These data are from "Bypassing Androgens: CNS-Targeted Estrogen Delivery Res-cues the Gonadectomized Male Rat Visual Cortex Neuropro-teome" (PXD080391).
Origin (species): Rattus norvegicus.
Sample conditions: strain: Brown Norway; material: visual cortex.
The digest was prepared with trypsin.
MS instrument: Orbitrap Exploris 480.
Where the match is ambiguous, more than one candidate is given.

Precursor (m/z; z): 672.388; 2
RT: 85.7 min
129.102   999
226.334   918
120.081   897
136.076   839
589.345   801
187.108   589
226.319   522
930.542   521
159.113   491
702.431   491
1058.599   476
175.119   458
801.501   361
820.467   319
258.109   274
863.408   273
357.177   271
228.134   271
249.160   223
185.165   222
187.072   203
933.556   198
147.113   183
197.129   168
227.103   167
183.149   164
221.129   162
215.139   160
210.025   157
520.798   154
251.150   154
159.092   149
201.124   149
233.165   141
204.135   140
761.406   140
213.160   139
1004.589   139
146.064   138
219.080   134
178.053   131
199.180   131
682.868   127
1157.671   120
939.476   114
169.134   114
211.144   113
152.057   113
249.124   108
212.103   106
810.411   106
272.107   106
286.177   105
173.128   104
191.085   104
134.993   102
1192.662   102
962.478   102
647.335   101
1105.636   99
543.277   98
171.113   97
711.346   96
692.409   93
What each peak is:
m/z 120.081: immonium F
m/z 589.345: y5
m/z 187.108: b2
m/z 930.542: y8
m/z 159.113: a2
m/z 702.431: y6
m/z 1058.599: y9
m/z 175.119: y1
m/z 801.501: y7
m/z 357.177: int(VQE)
m/z 520.798: y9-H2O 2+
m/z 1157.671: y10
m/z 286.177: b3
m/z 543.277: b5
Interpretation: SVVQEVLPLFGR - 99%
Cleavages seen: 7 of 11
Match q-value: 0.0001
Neutral mass: 1342.761 Da